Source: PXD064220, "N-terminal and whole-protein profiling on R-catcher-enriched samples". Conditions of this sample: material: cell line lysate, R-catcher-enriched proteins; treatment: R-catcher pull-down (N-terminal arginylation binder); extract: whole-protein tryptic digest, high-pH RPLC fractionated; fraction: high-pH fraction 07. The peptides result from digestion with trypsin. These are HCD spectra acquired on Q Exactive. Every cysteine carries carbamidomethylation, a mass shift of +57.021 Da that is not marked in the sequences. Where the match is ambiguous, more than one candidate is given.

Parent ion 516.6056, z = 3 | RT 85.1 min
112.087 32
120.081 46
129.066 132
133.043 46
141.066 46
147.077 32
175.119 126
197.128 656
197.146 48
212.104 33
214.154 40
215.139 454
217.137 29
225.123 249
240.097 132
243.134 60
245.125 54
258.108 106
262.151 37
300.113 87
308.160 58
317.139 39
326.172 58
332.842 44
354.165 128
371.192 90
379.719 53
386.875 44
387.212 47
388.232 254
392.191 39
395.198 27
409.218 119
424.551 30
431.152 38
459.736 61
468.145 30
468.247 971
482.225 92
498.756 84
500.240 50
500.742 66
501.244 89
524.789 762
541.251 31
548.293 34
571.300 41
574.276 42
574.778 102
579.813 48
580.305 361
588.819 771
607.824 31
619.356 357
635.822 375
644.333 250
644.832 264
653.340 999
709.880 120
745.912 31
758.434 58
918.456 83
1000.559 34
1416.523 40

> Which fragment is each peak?
immonium R-NH3 = 112.087, immonium F = 120.081, immonium C(cam) = 133.043, y1 = 175.119, a2 = 215.139, b2-H2O = 225.123, int(EQ-H2O) = 240.097, b2 = 243.134, y2-NH3 = 245.125, int(EQ) = 258.108, y2 = 262.151, int(CR) = 317.139, b3-H2O = 354.165, int(LEQ) = 371.192, y6-NH3++ = 379.719, y6++ = 388.232, y3-NH3 = 392.191, y3 = 409.218, y7-NH3++ = 459.736, y7++ = 468.247, b4-H2O = 482.225, y8++ = 524.789, y9-H2O++ = 579.813, y9-NH3++ = 580.305, y9++ = 588.819, y5 = 619.356, y10-H2O++ = 644.333, y10-NH3++ = 644.832, y10++ = 653.340, y11++ = 709.880, y6-NH3 = 758.434, y7-NH3 = 918.456

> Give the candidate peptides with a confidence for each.
ELEQICRPIFSR
Confidence: 0.99

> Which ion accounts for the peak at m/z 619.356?
The peak at m/z 619.356 is y5: the last 5 residues (PIFSR), charge 1+.

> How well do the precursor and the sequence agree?
Theoretical m/z = 516.6048, thus error = +1.5 ppm.

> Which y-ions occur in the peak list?
y1, y2, y3, y5, y6, y7, y8, y9, y10 and y11.